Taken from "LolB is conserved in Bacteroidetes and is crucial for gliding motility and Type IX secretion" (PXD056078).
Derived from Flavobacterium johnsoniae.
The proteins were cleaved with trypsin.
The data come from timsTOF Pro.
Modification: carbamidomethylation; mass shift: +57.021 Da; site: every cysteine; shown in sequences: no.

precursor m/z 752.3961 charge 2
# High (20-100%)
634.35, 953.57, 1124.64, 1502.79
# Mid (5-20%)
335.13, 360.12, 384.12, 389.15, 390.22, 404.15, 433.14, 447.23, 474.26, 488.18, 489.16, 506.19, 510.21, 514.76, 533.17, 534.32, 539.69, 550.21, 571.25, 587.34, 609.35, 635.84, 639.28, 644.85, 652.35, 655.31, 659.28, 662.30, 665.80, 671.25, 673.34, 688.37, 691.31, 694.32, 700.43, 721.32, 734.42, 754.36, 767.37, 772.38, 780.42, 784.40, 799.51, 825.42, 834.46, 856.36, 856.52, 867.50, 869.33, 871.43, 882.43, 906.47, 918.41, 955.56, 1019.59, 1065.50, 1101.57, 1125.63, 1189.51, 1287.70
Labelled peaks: 474.26 y4, 534.32 y10²⁺, 587.34 y5, 635.84 y12-NH3²⁺, 700.43 y6, 856.52 y8, 953.57 y9, 1124.64 y11, 1287.70 y12
Best match: SEYGNPGVIIETPK, highly likely
Modified residues: none
Elemental formula: C67H106N16O23
Calculated monoisotopic mass: 1502.7617 Da
Mass error: +10.6 ppm
Share of listed intensity explained: 31%
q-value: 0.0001
Measured neutral mass: 1502.778 Da
Order not fixed by the main ion series: S1-E2, G7-V8, E11-K14